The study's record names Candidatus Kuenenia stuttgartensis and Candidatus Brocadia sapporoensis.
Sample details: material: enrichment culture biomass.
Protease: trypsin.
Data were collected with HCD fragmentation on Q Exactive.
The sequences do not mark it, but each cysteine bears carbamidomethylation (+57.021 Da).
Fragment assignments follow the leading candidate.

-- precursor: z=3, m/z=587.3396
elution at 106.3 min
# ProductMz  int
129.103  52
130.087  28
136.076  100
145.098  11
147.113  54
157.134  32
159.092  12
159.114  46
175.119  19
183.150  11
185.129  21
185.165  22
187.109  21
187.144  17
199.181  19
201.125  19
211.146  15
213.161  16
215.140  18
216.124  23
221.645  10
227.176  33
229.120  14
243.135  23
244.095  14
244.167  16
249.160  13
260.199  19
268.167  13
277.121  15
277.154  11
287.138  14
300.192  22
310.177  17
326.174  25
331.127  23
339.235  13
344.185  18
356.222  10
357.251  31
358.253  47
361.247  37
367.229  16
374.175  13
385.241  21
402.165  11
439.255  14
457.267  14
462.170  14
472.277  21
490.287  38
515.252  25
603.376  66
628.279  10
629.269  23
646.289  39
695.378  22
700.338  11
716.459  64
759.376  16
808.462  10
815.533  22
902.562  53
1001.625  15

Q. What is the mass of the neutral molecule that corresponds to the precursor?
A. M = (m/z − 1.00728) × 3 = 1758.997 Da.

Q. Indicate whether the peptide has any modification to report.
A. No, nothing to report.

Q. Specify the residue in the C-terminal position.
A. The residue is lysine (K).

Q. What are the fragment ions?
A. 129.103 -> y1-H2O; 130.087 -> y1-NH3; 147.113 -> y1; 157.134 -> a2; 185.129 -> b2; 244.167 -> a3; 260.199 -> y2; 300.192 -> int IVS; 326.174 -> int LET-H2O; 331.127 -> int SNE; 344.185 -> int LET; 356.222 -> int ILE; 361.247 -> y3; 374.175 -> int EMI; 402.165 -> int ASNE; 457.267 -> int ILET; 462.170 -> int SNEM; 472.277 -> y4-H2O; 490.287 -> y4; 515.252 -> b5; 603.376 -> y5; 628.279 -> b6-H2O; 629.269 -> b6-NH3; 646.289 -> b6; 716.459 -> y6; 759.376 -> b7; 815.533 -> y7; 902.562 -> y8; 1001.625 -> y9

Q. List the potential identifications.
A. LASNEMIVSVILETLK (99%)

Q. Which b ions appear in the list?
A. b2, b5, b6 and b7.

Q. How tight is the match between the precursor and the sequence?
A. Theory gives m/z 587.3340; the error is then +9.6 ppm.

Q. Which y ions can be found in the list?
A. y1, y2, y3, y4, y5, y6, y7, y8 and y9.

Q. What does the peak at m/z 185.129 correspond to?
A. The m/z 185.129 peak is b2, meaning the first 2 residues (LA), charge 1+.